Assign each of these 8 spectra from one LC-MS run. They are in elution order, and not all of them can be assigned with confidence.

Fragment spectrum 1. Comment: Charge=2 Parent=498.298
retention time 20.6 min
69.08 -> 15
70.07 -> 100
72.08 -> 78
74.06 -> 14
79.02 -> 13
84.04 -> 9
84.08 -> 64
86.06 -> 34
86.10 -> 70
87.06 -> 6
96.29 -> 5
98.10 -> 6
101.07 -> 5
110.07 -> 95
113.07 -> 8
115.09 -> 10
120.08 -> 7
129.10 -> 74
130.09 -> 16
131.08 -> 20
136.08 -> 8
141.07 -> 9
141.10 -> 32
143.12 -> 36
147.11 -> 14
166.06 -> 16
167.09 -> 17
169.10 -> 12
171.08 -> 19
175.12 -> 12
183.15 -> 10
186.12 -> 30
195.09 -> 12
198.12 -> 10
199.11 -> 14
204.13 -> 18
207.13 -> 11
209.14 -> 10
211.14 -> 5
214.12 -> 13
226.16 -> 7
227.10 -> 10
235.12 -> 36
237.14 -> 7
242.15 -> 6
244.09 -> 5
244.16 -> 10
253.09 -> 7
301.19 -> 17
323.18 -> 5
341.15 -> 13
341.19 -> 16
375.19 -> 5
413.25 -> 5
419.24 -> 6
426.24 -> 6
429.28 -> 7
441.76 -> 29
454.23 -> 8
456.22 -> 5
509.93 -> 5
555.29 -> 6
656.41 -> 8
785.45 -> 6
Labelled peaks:
mz,ion
147.11,y1 +K
244.16,y2 +P
429.28,y3 +K(cam)
656.41,y5 +NL
785.45,y6 +E
441.76,y7^2 +P
211.14,b2 +LP
454.23,b4 +EN
129.10,y1-H2O
130.09,y1-NH3
226.16,y2-H2O
183.15,a2
426.24,a4
341.15,int(PEN)
70.07,imm(P)
84.04,imm(E-H2O)
84.08,imm(K-NH3)
86.10,imm(L/I)
87.06,imm(N)
Ranked matches: {"LPENLK(cam)PK": 0.75}

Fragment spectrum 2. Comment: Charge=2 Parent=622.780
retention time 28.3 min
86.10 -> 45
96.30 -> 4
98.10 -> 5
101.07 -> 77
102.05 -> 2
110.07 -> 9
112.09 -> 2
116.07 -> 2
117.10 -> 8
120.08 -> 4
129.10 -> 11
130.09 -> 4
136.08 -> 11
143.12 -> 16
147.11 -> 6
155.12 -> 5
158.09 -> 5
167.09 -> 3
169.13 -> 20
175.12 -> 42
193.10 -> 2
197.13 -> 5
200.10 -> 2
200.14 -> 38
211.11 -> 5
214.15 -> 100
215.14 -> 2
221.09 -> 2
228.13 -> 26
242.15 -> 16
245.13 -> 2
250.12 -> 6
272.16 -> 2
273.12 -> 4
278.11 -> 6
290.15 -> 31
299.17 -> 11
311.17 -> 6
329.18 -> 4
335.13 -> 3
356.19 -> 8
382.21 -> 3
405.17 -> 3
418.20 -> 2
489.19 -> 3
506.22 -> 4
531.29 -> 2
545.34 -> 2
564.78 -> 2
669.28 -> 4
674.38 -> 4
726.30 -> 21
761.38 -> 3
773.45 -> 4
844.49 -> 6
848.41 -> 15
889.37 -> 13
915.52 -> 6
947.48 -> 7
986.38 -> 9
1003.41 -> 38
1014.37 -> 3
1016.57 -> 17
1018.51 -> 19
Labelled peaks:
mz,ion
175.12,y1 +R
290.15,y2 +D
405.17,y3 +D
506.22,y4 +T
669.28,y5 +Y
726.30,y6 +G
889.37,y7 +Y
1003.41,y8 +N
242.15,b2 +(cam)-AI
356.19,b3 +N
158.09,y1-NH3
273.12,y2-NH3
489.19,y4-NH3
986.38,y8-NH3
101.07,a1
214.15,a2
193.10,int(YG-CO)
200.14,int(IN-CO)
221.09,int(YG)
228.13,int(IN)
250.12,int(NY-CO)
278.11,int(NY)
335.13,int(NYG)
86.10,imm(L/I)
112.09,imm(R-NH3)
136.08,imm(Y)
Ranked matches: {"(cam)-AINYGYTDDR": 0.70}

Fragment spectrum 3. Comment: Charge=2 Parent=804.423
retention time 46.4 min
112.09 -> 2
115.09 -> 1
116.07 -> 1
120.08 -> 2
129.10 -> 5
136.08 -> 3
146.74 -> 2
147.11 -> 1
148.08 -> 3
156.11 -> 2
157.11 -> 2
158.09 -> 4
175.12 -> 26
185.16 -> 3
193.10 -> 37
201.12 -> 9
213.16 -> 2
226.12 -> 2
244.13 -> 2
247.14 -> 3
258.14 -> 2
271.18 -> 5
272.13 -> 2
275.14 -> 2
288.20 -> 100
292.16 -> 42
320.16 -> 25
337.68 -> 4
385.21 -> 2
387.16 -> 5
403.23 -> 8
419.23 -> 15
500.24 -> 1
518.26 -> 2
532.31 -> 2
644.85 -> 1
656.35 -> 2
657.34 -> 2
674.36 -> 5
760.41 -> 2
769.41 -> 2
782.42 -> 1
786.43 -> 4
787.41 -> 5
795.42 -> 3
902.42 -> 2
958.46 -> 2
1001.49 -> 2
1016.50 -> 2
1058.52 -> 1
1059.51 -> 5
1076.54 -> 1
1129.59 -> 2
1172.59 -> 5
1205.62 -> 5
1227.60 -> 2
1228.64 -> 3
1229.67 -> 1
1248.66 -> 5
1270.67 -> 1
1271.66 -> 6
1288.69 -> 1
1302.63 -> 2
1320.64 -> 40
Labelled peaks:
mz,ion
175.12,y1 +R
288.20,y2 +L
403.23,y3 +D
518.26,y4 +D
674.36,y5 +R
1076.54,y9
1288.69,y11 +VI
644.85,y11^2
320.16,b2 +(cam)-YV
419.23,b3 +V
532.31,b4 +I
1205.62,b10
1320.64,b11 +D
157.11,y1-H2O
158.09,y1-NH3
271.18,y2-NH3
500.24,y4-H2O
656.35,y5-H2O
657.34,y5-NH3
958.46,y8-NH3
1058.52,y9-H2O
1059.51,y9-NH3
1172.59,y10-NH3
1270.67,y11-H2O
1271.66,y11-NH3
1302.63,b11-H2O
193.10,a1
292.16,a2
795.42,precursor-H2O^2
185.16,int(VI-CO)
213.16,int(VI)
387.16,int(DRD)
112.09,imm(R-NH3)
136.08,imm(Y)
Ranked matches: {"(cam)-YVVITSVDRDDLR": 0.70}

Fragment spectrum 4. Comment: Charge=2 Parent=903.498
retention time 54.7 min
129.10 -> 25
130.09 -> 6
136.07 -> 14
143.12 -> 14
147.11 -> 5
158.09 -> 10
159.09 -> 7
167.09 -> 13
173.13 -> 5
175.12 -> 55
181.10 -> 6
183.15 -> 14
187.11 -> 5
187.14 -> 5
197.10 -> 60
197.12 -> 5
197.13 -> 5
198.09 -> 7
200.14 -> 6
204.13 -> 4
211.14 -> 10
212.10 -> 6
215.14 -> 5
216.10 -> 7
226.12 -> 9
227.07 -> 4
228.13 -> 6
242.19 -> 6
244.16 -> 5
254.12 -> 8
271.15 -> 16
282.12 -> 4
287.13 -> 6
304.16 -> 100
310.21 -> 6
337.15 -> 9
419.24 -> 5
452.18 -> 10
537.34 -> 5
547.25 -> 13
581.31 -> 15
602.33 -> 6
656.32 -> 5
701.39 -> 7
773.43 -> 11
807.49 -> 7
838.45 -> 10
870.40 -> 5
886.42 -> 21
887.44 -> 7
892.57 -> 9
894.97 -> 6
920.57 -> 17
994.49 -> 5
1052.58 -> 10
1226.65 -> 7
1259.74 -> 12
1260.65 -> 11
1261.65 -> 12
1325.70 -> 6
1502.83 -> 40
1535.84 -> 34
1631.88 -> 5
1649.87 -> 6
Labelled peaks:
mz,ion
175.12,y1 +R
304.16,y2 +E
547.25,y4 +QD
886.42,y7 +PLE
1226.65,y10 +NLL
1325.70,y11 +V
1535.84,y13 +PI
271.15,b2 +(cam)-GR
807.49,b7
920.57,b8 +L
1259.74,b11 +PLE
1502.83,b13 +QD
1631.88,b14 +E
158.09,y1-NH3
287.13,y2-NH3
254.12,b2-NH3
892.57,a8
894.97,precursor-NH3^2
183.15,int(PI-CO)
200.14,int(NL-CO)
211.14,int(PI)
228.13,int(NL)
310.21,int(PIV)
537.34,int(PIVNL)
Ranked matches: {"(cam)-GRPIVNLLPLEQDER": 0.60}

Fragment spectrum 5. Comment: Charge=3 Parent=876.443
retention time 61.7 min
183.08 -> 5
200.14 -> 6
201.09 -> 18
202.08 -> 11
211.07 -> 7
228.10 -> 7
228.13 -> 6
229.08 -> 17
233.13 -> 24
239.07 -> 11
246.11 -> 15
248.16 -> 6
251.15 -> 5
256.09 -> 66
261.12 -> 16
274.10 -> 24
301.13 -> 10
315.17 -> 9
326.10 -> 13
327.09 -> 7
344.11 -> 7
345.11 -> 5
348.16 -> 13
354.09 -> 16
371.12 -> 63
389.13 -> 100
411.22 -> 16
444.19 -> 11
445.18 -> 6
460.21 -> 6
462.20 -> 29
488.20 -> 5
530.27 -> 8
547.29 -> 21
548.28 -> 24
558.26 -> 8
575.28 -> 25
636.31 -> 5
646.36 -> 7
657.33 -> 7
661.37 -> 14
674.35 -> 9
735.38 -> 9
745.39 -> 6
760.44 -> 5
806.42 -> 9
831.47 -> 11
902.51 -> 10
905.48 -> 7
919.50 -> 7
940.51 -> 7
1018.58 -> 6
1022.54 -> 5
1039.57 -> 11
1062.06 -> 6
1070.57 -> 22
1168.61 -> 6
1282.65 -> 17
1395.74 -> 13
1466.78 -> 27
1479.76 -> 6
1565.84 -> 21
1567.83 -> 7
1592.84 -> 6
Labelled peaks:
mz,ion
248.16,y2 +TK
411.22,y3 +Y
548.28,y4 +H
661.37,y5 +L
760.44,y6 +V
831.47,y7 +A
902.51,y8 +A
1039.57,y9 +H
1168.61,y10 +E
1282.65,y11 +N
1395.74,y12 +L
1466.78,y13 +A
1565.84,y14 +V
940.51,y17^2 +SNI
1070.57,y19^2 +PY
274.10,b2 +(cam)-DT
389.13,b3 +D
488.20,b4 +V
530.27,y4-H2O
1022.54,y9-NH3
1062.06,y19-NH3^2
256.09,b2-H2O
371.12,b3-H2O
246.11,a2
460.21,a4
200.14,int(NI-CO)
202.08,int(SN)
228.13,int(NI)
233.13,int(PY-CO)
251.15,int(LH)
261.12,int(PY)
301.13,int(HY)
315.17,int(SNI)
348.16,int(PYS)
462.20,int(PYSN)
575.28,int(PYSNI)
674.35,int(PYSNIV)
Ranked matches: {"(cam)-DTDVPYSNIVALNEHAAVLHYTK": 0.75}

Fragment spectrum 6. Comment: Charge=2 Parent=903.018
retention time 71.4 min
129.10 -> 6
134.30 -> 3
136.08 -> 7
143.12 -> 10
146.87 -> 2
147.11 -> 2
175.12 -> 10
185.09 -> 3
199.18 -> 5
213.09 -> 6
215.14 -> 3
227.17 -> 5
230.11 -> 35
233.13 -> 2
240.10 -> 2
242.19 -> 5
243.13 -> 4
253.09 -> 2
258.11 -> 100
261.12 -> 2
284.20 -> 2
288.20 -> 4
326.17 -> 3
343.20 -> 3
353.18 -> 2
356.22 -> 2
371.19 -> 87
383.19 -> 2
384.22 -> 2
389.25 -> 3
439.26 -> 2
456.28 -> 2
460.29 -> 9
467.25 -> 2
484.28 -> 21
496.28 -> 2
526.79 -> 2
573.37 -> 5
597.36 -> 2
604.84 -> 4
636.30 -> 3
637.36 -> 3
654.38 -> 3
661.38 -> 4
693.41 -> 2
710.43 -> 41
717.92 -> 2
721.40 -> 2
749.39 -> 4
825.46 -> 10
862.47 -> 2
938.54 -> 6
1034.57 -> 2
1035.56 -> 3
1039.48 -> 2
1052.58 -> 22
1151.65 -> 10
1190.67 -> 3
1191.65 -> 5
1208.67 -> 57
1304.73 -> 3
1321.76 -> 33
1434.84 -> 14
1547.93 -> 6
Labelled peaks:
mz,ion
175.12,y1 +R
288.20,y2 +L
389.25,y3 +T
460.29,y4 +A
573.37,y5 +I
710.43,y6 +H
825.46,y7 +D
938.54,y8 +I
1052.58,y9 +N
526.79,y9^2
1151.65,y10 +V
1208.67,y11 +G
604.84,y11^2
1321.76,y12 +L
661.38,y12^2
1434.84,y13 +L
717.92,y13^2
1547.93,y14 +L
258.11,b2 +(cam)-AE
371.19,b3 +L
484.28,b4 +L
597.36,b5 +L
654.38,b6 +G
693.41,y6-NH3
1034.57,y9-H2O
1035.56,y9-NH3
1190.67,y11-H2O
1191.65,y11-NH3
1304.73,y12-NH3
240.10,b2-H2O
353.18,b3-H2O
230.11,a2
343.20,a3
456.28,a4
199.18,int(LL-CO)
215.14,int(TL)
227.17,int(LL)
243.13,int(EL)
253.09,int(DH)
284.20,int(LLG)
356.22,int(ELL)
384.22,int(LGVN)
Ranked matches: {"(cam)-AELLLGVNIDHIATLR": 0.65, "AE(cam)LLLGVNIDHIATLR": 0.05}
The site of the modification is ambiguous.

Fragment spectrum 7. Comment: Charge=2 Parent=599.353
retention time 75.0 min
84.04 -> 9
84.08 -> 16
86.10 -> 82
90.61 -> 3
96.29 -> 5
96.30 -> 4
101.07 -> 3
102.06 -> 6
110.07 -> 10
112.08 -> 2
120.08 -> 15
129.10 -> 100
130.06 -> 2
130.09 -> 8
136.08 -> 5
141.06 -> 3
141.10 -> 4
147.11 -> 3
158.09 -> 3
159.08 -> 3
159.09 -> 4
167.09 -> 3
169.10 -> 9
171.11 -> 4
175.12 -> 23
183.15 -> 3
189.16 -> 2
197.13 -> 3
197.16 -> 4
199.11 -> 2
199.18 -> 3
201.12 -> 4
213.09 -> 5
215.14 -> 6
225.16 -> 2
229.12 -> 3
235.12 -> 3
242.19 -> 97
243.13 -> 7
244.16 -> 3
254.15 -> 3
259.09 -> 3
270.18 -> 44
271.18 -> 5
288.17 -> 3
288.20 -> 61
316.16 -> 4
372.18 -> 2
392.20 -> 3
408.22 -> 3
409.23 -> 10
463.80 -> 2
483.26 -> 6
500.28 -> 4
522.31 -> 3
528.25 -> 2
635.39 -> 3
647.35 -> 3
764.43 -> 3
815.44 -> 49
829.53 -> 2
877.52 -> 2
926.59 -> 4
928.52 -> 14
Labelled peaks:
mz,ion
175.12,y1 +R
288.20,y2 +I
500.28,y4 +PD
647.35,y5 +F
815.44,y7 +PA
408.22,y7^2
928.52,y8 +L
270.18,b2 +(cam)-VL
158.09,y1-NH3
271.18,y2-NH3
483.26,y4-NH3
129.10,a1
242.19,a2
141.10,int(PA-CO)
169.10,int(PA)
201.12,int(DI-CO)
213.09,int(PD)
229.12,int(DI)
316.16,int(PAF)
528.25,int(PAFPD)
86.10,imm(L/I)
120.08,imm(F)
Ranked matches: {"(cam)-VLLPAFPDIR": 0.65}

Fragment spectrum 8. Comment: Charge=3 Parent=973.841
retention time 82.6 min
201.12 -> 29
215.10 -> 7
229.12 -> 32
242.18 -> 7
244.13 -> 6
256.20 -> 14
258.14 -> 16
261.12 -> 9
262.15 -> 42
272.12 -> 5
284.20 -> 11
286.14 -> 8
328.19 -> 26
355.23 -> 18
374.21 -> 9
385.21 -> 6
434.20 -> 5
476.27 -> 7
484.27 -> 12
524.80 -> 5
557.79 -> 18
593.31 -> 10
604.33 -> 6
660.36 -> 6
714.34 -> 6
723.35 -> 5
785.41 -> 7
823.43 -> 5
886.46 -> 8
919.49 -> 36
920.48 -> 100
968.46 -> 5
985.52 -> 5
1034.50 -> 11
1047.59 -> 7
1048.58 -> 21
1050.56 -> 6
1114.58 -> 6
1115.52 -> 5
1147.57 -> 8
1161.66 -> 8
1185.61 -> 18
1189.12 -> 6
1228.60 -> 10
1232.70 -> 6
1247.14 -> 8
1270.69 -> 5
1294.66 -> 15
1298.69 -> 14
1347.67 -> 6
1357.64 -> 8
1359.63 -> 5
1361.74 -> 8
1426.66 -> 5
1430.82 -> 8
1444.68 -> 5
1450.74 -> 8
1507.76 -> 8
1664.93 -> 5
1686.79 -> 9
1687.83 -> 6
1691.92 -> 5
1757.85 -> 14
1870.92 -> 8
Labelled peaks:
mz,ion
476.27,y4
604.33,y5 +Q
1034.50,y9
1147.57,y10 +L
1294.66,y11 +F
1450.74,y13 +GV
1507.76,y14 +G
785.41,b7
886.46,b8 +T
985.52,b9 +V
1114.58,b10 +E
557.79,b10^2
1185.61,b11 +A
593.31,b11^2
1298.69,b12 +L
258.14,y2-H2O
484.27,b9-H2O^2
284.20,int(LIG)
355.23,int(ALIG)
Ranked matches: {"RESILADTVEALIGGVFLDSDIQTVEK as its M+1 isotope": 0.90}
PTMs: none | Elemental formula: C128H212N32O45 | Matched intensity: 27% | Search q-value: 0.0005 | Species: Escherichia coli

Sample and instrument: This sample is of Escherichia coli origin. Enzymatic digestion was performed using trypsin. Tandem mass spectra were obtained on Q Exactive by means of HCD fragmentation.